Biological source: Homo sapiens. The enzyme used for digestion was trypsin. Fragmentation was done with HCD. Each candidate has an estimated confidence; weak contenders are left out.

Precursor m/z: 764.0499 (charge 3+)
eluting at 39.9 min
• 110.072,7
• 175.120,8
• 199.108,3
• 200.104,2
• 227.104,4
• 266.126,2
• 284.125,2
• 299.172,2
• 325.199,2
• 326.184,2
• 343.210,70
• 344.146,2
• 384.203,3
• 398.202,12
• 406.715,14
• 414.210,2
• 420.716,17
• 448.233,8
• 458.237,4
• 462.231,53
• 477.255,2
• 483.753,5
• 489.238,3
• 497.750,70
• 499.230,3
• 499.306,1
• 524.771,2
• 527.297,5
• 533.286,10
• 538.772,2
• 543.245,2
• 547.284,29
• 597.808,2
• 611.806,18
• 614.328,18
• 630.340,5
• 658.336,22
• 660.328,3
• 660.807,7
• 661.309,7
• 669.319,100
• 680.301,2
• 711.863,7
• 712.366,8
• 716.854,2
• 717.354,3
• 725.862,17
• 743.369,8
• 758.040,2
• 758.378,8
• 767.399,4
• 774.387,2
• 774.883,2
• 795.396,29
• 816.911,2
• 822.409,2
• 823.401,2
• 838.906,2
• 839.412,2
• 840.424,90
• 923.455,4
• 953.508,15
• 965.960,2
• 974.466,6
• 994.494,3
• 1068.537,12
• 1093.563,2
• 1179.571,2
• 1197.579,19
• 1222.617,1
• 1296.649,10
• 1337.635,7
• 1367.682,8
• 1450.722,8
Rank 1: REQLMHQAVEDLPEGVDPAR
Assignment confidence: 0.99
Molecular formula: C96H156N30O33S | Calculated monoisotopic mass: 2289.1172 Da | Precursor mass error: +4.7 ppm | Explained intensity: 92% | Bonds covered: 15 of 19 | Measured neutral mass: 2289.128 Da
Matched peaks: 669.32 b11++ | 840.42 y8 | 343.21 y3 | 497.75 b8++ | 462.23 b7++ | 795.40 b6 | 547.28 b9++ | 658.34 b5 | 1197.58 y11 | 611.81 b10++ | 614.33 y6 | 725.86 b12++ | 420.72 y8++ | 953.51 y9 | 1068.54 y10 | 398.20 b6++ | 1296.65 y12 | 1450.72 b12 | 1367.68 y13 | 743.37 y7 | 758.38 prec-NH3+++ | 175.12 y1 | 110.07 imm. H | 661.31 b11-NH3++ M+1 | 1337.64 b11 | 660.81 b11-NH3++ | 974.47 b17++ | 630.34 a5 | 527.30 b4 | 458.24 y4 | 227.10 internal PE | 923.46 b7 | 767.40 a6 | 994.49 b8 | 199.11 internal PE-CO | 717.35 b12-NH3++ | 489.24 b8-NH3++ | 326.18 y3-NH3 | 477.26 y9++ | 839.41 b14++ M+1 | 200.10 internal QA | 284.13 internal PEG | 266.13 internal HQ | 758.04 prec-H2O+++ | 538.77 b9-NH3++ | 414.21 b3 | 1179.57 y11-H2O | 716.85 b12-H2O++ | 299.17 internal QAV | 1093.56 b9 | 838.91 b14++ | 823.40 y8-NH3 | 822.41 y8-H2O | 344.15 internal VED | 325.20 y3-H2O | 965.96 b17-NH3++ | 816.91 y15++ | 774.88 b13++ M+1 | 774.39 b13++